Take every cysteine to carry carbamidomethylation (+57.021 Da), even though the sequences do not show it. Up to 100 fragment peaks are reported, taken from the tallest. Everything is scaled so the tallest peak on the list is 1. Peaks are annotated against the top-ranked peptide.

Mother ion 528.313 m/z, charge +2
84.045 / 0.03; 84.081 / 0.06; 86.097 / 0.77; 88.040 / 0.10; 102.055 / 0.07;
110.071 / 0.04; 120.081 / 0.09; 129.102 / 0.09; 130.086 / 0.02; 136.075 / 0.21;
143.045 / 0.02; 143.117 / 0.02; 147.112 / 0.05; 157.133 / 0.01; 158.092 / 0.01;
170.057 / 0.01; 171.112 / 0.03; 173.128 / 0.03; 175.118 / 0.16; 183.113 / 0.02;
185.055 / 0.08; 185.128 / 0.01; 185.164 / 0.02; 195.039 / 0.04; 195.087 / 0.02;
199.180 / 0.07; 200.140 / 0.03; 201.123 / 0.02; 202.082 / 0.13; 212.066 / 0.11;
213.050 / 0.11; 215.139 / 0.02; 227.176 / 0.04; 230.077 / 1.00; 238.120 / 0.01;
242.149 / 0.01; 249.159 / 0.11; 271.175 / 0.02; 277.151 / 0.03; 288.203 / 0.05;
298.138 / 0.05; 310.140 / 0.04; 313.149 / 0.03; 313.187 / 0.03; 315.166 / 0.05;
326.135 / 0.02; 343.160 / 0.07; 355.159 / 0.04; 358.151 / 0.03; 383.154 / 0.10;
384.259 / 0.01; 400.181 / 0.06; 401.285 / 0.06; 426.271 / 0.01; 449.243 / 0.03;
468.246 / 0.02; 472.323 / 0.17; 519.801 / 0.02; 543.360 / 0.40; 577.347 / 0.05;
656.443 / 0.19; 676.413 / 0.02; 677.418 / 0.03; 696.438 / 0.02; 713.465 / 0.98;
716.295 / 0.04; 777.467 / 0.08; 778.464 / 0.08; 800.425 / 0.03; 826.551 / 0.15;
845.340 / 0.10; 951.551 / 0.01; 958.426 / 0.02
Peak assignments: y1 at 175.118, y2 at 288.203, y3 at 401.285, y4 at 472.323, y5 at 543.360, y6 at 656.443, y7 at 713.465, y8 at 826.551, b2 at 230.077, b3 at 343.160, b4 at 400.181, y1-NH3 at 158.092, y2-NH3 at 271.175, y3-NH3 at 384.259, y7-NH3 at 696.438, b2-H2O at 212.066, b2-NH3 at 213.050, b3-NH3 at 326.135, b4-NH3 at 383.154, a1 at 88.040, a2 at 202.082, a3 at 315.166, precursor-NH3²⁺ at 519.801, int(IG-CO) at 143.117, int(LA-CO) at 157.133, int(IG) at 171.112, int(LA) at 185.128, int(LL-CO) at 199.180, int(LL) at 227.176, int(GLA) at 242.149, int(GLAA) at 313.187, imm(L/I) at 86.097
Top candidate: DNIGLAALLR, almost certain, 99%
Monoisotopic mass: 1054.6135 Da
Share of listed intensity explained: 73%
Cleavages seen: 8 of 9
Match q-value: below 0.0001
Observed mass: 1054.611 Da

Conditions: The material is from Nasonia vitripennis. Digested with trypsin. What were the spectra measured on? Q Exactive HF.